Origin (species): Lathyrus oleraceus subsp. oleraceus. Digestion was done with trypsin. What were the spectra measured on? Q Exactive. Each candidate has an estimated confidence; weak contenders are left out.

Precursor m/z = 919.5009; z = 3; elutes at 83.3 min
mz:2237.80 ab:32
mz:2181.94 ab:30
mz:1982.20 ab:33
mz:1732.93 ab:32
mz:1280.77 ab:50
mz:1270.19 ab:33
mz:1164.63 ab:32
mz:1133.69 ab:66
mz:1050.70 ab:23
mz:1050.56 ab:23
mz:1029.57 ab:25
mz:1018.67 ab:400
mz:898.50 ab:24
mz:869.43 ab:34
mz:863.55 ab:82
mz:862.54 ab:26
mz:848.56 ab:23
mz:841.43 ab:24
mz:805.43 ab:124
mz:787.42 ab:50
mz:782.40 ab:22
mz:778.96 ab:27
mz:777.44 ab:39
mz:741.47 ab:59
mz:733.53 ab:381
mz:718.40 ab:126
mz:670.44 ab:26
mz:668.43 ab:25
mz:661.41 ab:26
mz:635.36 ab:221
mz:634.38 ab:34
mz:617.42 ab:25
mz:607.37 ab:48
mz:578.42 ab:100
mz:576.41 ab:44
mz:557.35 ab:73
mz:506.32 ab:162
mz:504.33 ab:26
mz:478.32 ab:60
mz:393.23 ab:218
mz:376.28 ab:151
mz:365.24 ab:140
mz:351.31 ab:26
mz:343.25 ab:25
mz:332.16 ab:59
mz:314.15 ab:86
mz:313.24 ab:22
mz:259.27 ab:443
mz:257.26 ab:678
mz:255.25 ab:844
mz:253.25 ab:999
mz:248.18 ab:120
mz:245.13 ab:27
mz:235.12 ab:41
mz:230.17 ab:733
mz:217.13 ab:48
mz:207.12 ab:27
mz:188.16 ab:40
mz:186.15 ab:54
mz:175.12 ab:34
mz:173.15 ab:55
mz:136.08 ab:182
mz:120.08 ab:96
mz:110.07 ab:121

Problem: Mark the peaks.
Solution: 230.17 intact tag; 1018.67 y5; 733.53 y2; 635.36 b3; 393.23 b1; 136.08 Y immonium; 506.32 b2; 376.28 y1; 365.24 a1; 718.40 b4-CH4SO; 805.43 b5-CH4SO; 120.08 F immonium; 314.15 int SPF-H2O; 1133.69 y6; 478.32 a2; 332.16 int SPF; 1280.77 y7; 607.37 a3; 869.43 b5; 778.96 y9++; 841.43 a5; 848.56 y3; 782.40 b4

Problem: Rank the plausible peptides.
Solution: [+229.1629]-YIEM[+15.9949]SPFSYLFDGLDK[+229.1629]K[+229.1629] - near certain